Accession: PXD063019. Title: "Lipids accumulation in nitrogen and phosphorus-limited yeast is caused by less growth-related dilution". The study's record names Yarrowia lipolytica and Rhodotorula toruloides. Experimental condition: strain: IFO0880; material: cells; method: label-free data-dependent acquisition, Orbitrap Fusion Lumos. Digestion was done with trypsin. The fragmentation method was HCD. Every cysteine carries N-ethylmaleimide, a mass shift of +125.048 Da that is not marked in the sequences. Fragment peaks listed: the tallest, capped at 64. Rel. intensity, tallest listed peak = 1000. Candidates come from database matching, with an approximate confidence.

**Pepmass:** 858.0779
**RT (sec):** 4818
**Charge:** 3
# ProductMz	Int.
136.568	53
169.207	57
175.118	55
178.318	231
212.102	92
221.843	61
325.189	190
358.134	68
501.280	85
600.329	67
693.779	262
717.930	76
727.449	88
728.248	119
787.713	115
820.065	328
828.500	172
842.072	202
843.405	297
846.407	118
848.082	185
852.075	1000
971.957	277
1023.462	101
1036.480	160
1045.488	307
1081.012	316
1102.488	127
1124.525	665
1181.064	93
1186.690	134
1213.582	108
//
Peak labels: 175.118 -> y1, 212.102 -> b2, 325.189 -> b3, 501.280 -> y4, 727.449 -> y6, 787.713 -> y23^3, 820.065 -> y24^3, 828.500 -> y7, 852.075 -> p-H2O^3, 971.957 -> y19^2, 1036.480 -> y20-H2O^2, 1045.488 -> y20^2, 1081.012 -> y21^2, 1124.525 -> y22^2, 1181.064 -> y23^2, 1186.690 -> y11
Proposed peptides:
1. NPLSAFSSASSSPDSASLTILPTQR with a calcium ion in place of two protons (+37.947 Da) (unlocalised), probability 40%
Neutral mass: 2571.212 Da